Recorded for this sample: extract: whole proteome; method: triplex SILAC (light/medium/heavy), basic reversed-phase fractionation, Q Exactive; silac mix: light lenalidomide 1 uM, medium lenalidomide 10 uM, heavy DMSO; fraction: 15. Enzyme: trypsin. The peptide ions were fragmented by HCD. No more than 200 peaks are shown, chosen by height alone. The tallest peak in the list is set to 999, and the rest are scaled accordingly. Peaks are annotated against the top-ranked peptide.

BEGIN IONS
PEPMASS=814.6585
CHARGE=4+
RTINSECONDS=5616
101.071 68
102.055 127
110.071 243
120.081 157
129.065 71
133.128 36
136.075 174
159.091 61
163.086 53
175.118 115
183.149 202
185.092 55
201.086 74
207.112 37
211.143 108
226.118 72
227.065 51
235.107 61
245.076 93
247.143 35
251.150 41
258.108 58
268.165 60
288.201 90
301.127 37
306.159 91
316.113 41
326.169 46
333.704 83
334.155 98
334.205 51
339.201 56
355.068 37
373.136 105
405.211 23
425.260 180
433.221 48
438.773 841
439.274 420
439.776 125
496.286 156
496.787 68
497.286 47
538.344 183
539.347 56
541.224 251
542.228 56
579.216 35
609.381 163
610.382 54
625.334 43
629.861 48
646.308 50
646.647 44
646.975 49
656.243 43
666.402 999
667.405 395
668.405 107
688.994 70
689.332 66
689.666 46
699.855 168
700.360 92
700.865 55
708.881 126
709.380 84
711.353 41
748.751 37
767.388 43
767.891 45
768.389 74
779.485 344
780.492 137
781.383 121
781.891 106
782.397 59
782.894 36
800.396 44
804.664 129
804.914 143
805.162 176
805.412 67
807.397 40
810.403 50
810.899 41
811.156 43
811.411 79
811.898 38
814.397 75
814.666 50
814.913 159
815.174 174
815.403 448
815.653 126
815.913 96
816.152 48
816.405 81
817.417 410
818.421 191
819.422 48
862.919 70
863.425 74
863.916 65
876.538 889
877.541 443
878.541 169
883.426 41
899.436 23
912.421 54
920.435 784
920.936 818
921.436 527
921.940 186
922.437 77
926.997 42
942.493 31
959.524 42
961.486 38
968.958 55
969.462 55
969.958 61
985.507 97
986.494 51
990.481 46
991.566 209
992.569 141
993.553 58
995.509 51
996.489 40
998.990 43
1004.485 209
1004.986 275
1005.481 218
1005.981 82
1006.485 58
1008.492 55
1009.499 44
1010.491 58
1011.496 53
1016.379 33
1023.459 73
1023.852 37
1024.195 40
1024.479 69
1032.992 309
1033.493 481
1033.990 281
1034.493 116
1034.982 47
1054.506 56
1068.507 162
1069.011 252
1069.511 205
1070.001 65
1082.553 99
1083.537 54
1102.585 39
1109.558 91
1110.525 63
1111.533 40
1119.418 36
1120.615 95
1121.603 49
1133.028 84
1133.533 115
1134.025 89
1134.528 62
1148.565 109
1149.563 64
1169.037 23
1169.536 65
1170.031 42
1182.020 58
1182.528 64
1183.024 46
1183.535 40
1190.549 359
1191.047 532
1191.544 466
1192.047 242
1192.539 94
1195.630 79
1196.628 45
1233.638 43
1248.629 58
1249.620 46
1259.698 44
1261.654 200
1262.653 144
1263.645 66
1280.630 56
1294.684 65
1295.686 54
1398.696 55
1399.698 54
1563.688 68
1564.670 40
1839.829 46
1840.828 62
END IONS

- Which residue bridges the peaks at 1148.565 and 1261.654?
  The gap is 113.089, which matches leucine or isoleucine (L/I), residue mass 113.084.

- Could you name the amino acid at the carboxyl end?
  That is arginine (R).

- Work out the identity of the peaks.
  internal AG-CO 101.07, imm. E 102.06, imm. H 110.07, imm. F 120.08, internal AG 129.07, imm. Y 136.08, a1 163.09, y1 175.12, internal PL-CO 183.15, internal AE 201.09, internal AY-CO 207.11, internal PL 211.14, internal PAG 226.12, internal ED-H2O 227.07, internal AY 235.11, internal ED 245.08, internal LH 251.15, internal GAE 258.11, internal PLG 268.17, y2 288.20, internal HY 301.13, internal AED 316.11, internal DPL 326.17, y6(2+) 333.70, y6(2+) M+1 334.21, internal PLGA 339.20, internal GAED 373.14, y3 425.26, y8(2+) 438.77, y8(2+) M+1 439.27, y8(2+) M+2 439.78, y9(2+) 496.29, y9(2+) M+1 496.79, y9(2+) M+2 497.29, y4 538.34, y4 M+1 539.35, internal PAGAED 541.22, internal PAGAED M+1 542.23, internal HYYD 579.22, y5 609.38, y5 M+1 610.38, b15(3+) 646.31, b15(3+) M+1 646.65, b15(3+) M+2 646.98, y6 666.40, y6 M+1 667.41, y6 M+2 668.41, b17(3+) 688.99, b17(3+) M+1 689.33, b17(3+) M+2 689.67, b11(2+) 699.86, b11(2+) M+1 700.36, b11(2+) M+2 700.87, y14(2+) 708.88, y14(2+) M+1 709.38, y7 779.49, y7 M+1 780.49, b12(2+) 781.38, b12(2+) M+1 781.89, b12(2+) M+2 782.40, b12(2+) M+3 782.89, b6-NH3 800.40, precursor-NH3(4+) 810.40, b6 817.42, b6 M+1 818.42, b6 M+2 819.42, b13(2+) 862.92, b13(2+) M+1 863.43, y8 876.54, y8 M+1 877.54, y8 M+2 878.54, b14(2+) 920.44, b14(2+) M+1 920.94, b14(2+) M+2 921.44, b14(2+) M+3 921.94, b15(2+) 968.96, b15(2+) M+1 969.46, b15(2+) M+2 969.96, b8 985.51, y9 991.57, y9 M+1 992.57, b16(2+) 1004.49, b16(2+) M+1 1004.99, b16(2+) M+2 1005.48, b16(2+) M+3 1005.98, b17-NH3(2+) 1024.48, b17(2+) 1032.99, b17(2+) M+1 1033.49, b17(2+) M+2 1033.99, b17(2+) M+3 1034.49, b18(2+) 1068.51, b18(2+) M+1 1069.01, b18(2+) M+2 1069.51, y10-H2O 1102.59, y10 1120.62, b19(2+) 1133.03, b19(2+) M+1 1133.53, b19(2+) M+2 1134.03, b19(2+) M+3 1134.53, b9 1148.57, b9 M+1 1149.56, b20-NH3(2+) 1182.02, b20-NH3(2+) M+1 1182.53, b20-NH3(2+) M+2 1183.02, b20-NH3(2+) M+3 1183.54, b20(2+) 1190.55, b20(2+) M+1 1191.05, b20(2+) M+2 1191.54, b20(2+) M+3 1192.05, b10 1261.65, b10 M+1 1262.65, b11 1398.70, b11 M+1 1399.70

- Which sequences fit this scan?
  (carb)-FILREDPAYLHYYDPAGAEDPLGAIHLR
ID confidence: 0.99
Runners-up: none found